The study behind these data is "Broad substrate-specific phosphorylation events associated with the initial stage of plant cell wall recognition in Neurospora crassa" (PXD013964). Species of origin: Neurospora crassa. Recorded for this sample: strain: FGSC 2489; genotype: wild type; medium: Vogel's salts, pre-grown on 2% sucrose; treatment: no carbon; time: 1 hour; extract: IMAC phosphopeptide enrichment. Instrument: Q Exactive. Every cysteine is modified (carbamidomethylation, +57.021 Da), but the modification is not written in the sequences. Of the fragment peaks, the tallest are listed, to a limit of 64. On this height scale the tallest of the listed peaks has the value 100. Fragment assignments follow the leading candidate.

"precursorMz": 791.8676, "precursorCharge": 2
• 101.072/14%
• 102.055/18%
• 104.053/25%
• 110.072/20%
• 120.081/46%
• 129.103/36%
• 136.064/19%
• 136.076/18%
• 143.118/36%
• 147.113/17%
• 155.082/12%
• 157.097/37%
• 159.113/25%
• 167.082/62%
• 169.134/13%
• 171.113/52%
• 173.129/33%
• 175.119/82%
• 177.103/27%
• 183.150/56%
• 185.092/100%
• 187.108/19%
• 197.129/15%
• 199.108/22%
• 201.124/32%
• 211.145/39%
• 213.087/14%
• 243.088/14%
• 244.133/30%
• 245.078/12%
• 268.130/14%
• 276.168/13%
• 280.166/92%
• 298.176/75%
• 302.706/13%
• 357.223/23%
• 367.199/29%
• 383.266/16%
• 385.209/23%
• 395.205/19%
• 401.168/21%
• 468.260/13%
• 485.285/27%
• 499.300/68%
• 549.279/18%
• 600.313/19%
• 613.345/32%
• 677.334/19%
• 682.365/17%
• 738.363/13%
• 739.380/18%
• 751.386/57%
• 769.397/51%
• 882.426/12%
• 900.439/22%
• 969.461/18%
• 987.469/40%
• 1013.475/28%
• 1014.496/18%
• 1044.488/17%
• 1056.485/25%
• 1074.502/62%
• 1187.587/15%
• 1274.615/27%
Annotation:
y1 +R 175.119
y4 +PNL 499.300
y5 +N 613.345
b2 +IP 211.145
b3 +S 298.176
y6-H3PO4 682.365
y7-H3PO4 769.397
y8-H3PO4 900.439
y9-H3PO4 987.469
y10-H3PO4 1074.502
y11-H3PO4 1187.587
y12-H3PO4 1274.615
b3-H2O 280.166
a2 183.150
internal PSLS 385.209
Imm-M 104.053
Assignment: IPSLSSMSS(+79.97)NPNLR [very likely]; IPSLSSMS(+79.97)SNPNLR [long shot]
These differ only in where the modification sits.
Molecular formula: C62H108N19O25PS
Calculated monoisotopic mass: 1581.7222 Da
Intensity explained: 38%
Observed mass: 1581.721 Da
Residues whose order the peaks leave open: I1-P2, L4-S9, P11-L13